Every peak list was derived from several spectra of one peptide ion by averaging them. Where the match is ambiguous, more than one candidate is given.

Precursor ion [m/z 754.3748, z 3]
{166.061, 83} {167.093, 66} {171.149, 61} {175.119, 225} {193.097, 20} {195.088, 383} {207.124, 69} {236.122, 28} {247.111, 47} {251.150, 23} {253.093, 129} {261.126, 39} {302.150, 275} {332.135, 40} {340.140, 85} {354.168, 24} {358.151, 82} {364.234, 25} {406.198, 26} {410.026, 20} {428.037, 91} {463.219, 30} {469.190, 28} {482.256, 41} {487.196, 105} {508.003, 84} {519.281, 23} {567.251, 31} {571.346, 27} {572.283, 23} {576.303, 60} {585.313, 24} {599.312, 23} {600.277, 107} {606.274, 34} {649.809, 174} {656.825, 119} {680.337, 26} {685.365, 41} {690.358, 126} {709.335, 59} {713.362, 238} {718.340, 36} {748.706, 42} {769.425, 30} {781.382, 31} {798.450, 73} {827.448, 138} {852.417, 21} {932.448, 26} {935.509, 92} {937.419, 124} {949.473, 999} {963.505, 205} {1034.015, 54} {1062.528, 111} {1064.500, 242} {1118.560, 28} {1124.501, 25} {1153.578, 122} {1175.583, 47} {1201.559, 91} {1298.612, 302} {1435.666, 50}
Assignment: HGYELLIHPHDPATINYDR
ID confidence: 99%
PTMs: none
Molecular formula: C102H149N29O30
Theoretical neutral mass: 2260.1025 Da
Explained peaks:
  167.093 a2
  175.119 y1
  195.088 b2
  251.150 int(IH)
  253.093 int(HD)
  340.140 b3-H2O
  358.151 b3
  364.234 int(LIH)
  406.198 int(YEL)
  463.219 int(GYEL)
  482.256 b8++
  487.196 b4
  519.281 int(YELL)
  567.251 y4
  572.283 a5
  599.312 b10++
  600.277 b5
  649.809 y11++
  656.825 b11++
  680.337 y5
  685.365 a6
  709.335 y12-H2O++
  713.362 b6
  718.340 y12++
  781.382 y6
  852.417 y7
  932.448 y8-NH3
  935.509 a8
  949.473 y8
  963.505 b8
  1034.015 y17++
  1062.528 y18++
  1064.500 y9
  1201.559 y10
  1298.612 y11
  1435.666 y12

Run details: The biological source of the sample is Escherichia coli. The peptide ions were fragmented by HCD.